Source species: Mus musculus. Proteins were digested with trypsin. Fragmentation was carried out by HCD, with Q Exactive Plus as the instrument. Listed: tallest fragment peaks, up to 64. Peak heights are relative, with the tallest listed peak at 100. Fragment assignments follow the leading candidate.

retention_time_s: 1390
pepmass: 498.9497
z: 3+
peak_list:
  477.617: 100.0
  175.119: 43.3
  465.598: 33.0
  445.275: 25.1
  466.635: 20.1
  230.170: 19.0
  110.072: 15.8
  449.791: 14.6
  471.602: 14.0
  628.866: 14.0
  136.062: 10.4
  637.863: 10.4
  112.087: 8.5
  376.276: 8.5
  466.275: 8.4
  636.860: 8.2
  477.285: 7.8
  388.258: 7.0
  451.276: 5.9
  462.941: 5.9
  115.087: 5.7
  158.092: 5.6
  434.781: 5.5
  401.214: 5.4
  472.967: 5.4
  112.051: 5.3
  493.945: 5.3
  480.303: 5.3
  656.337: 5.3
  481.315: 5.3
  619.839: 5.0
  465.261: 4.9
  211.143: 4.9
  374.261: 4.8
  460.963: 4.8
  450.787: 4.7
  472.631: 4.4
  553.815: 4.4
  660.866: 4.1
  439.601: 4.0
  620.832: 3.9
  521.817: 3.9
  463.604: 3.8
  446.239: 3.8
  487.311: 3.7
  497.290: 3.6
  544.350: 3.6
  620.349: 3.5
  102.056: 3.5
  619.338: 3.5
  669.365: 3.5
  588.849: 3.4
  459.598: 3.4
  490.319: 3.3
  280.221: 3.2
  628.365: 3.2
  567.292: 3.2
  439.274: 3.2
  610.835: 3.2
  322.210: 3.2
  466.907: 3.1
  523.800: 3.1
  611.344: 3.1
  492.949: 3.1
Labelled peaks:
175.119  y1
388.258  b3++
480.303  b5++
553.815  b6++
660.866  b8++
158.092  y1-NH3
656.337  y6-CH4SO
477.617  precursor-CH4SO+++
492.949  precursor-H2O+++
112.087  R-NH3 immonium
230.170  intact tag
Potential peptides:
- [TMT6plex]-K[TMT6plex]STPSM[Oxidation]VDR 90%
Modified residues: a TMT 6/10/11-plex tag on the N-terminus, a TMT 6/10/11-plex tag on K1 and oxidation on M6 | Mass error: -0.3 ppm | Share of listed intensity explained: 37% | Bonds covered: 4 of 8 | From protein: Tetratricopeptide repeat protein 39C (Ttc39c, Q8VE09) | Protein's organism: Mus musculus | Neutral mass: 1493.827 Da | Order not fixed by the main ion series: K1-T3, P4-S5, V7-D8